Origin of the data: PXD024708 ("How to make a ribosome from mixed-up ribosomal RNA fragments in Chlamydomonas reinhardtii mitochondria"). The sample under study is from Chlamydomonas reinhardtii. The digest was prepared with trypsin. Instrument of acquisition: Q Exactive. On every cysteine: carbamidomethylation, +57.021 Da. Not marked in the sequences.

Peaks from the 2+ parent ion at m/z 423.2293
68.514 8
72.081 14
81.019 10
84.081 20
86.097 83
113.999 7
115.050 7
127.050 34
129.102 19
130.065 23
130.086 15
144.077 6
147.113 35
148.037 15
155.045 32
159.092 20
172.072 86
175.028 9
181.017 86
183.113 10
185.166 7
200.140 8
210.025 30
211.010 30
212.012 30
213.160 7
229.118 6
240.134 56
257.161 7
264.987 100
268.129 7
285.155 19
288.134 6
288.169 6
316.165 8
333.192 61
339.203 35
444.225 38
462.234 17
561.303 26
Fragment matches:
y1	147.113
y2	333.192
y3	462.234
y4	561.303
b2	172.072
b3	285.155
y1-H2O	129.102
y1-NH3	130.086
y2-NH3	316.165
y3-H2O	444.225
b2-NH3	155.045
b3-NH3	268.129
a2	144.077
a3	257.161
IV-CO internal	185.166
IV internal	213.160
VE internal	229.118
imm V	72.081
imm K-NH3	84.081
imm L/I	86.097
imm W	159.092
Rank 1: GNIVEWK 98%
Calculated monoisotopic mass: 844.4443 Da
Precursor mass error: -0.3 ppm
Matched intensity: 51%
Bond coverage: 5 of 6
Protein: Acetyltransferase component of pyruvate dehydrogenase complex (CHLRE_09g386735v5, A0A2K3DCF4)
Position in protein: 196-202
Protein's organism: Chlamydomonas reinhardtii
Residues the ladder does not order: G1-N2